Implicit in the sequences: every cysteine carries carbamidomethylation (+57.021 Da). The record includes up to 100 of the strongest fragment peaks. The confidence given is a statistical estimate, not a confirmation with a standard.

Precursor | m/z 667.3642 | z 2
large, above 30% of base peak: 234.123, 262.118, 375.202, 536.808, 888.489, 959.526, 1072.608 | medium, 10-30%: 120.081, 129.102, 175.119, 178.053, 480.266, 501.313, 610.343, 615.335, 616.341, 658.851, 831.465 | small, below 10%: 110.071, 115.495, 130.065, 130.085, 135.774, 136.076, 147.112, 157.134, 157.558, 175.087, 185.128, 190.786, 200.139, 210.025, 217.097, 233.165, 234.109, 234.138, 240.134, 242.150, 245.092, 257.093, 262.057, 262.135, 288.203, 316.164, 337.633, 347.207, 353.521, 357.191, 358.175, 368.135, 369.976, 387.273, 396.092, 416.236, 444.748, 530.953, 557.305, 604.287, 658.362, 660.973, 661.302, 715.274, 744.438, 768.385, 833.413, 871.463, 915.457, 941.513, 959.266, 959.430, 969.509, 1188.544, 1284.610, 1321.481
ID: NFLAGSKDNVIR
Conf.: 0.99
PTMs: none | Monoisotopic mass: 1332.7150 Da | Precursor mass error: -0.9 ppm | Share of listed intensity explained: 78% | Species: Glycine max | Residues whose order the peaks leave open: none
Fragment annotation:
| m/z | ion |
|---|---|
| 120.08 | immonium F |
| 157.13 | internal-LA-CO |
| 175.12 | y(1) |
| 185.13 | internal-LA |
| 234.12 | a(2) |
| 242.15 | internal-LAG |
| 245.09 | b(2)-NH3 |
| 262.12 | b(2) |
| 288.20 | y(2) |
| 347.21 | a(3) |
| 357.19 | b(3)-H2O |
| 358.18 | b(3)-NH3 |
| 375.20 | b(3) |
| 387.27 | y(3) |
| 416.24 | y(7)^2 |
| 444.75 | y(8)^2 |
| 480.27 | y(9)^2 |
| 501.31 | y(4) |
| 536.81 | y(10)^2 |
| 610.34 | y(11)^2 |
| 616.34 | y(5) |
| 658.36 | prec-H2O^2 |
| 658.85 | prec-NH3^2 |
| 744.44 | y(6) |
| 831.47 | y(7) |
| 833.41 | b(8) |
| 871.46 | y(8)-NH3 |
| 888.49 | y(8) |
| 941.51 | y(9)-H2O |
| 959.53 | y(9) |
| 1072.61 | y(10) |

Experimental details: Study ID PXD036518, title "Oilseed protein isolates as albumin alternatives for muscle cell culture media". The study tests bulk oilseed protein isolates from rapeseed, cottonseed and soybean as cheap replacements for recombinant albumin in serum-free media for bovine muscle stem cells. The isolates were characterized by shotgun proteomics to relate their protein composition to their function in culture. Proteins were subjected to digestion with trypsin. Precursors were fragmented using HCD; instrument: Orbitrap Exploris 480.